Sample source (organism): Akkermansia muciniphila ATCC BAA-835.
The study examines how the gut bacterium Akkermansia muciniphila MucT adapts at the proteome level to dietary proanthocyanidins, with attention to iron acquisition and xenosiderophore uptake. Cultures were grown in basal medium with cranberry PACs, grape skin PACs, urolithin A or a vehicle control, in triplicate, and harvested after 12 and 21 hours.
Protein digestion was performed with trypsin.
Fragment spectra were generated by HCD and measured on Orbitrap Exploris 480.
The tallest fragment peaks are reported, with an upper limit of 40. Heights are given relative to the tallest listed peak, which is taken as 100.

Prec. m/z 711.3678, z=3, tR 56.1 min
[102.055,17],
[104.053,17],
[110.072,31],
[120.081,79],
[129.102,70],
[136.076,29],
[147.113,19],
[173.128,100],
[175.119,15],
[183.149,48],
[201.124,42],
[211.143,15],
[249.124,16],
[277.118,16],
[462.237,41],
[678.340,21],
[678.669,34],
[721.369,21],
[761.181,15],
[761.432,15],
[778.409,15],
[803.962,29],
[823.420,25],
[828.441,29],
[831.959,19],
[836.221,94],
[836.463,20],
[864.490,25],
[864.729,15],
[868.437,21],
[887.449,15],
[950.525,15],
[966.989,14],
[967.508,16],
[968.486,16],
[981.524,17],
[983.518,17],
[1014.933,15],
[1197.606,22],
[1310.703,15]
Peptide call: SIFETLMLDVMYKVPSMK, probability 0.90
Elemental formula: C97H158N20O27S3
Calculated monoisotopic mass: 2131.0767 Da
Error: +2.3 ppm
Share of listed intensity explained: 47%
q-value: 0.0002
Organism: Akkermansia muciniphila
Observed mass: 2131.082 Da
Peak annotations: 102.06: imm. E, 104.05: imm. M, 120.08: imm. F, 129.10: y1-H2O, 136.08: imm. Y, 147.11: y1, 173.13: a2, 201.12: b2, 462.24: y4, 721.37: y12++, 828.44: y14++, 983.52: y8, 1197.61: y10, 1310.70: y11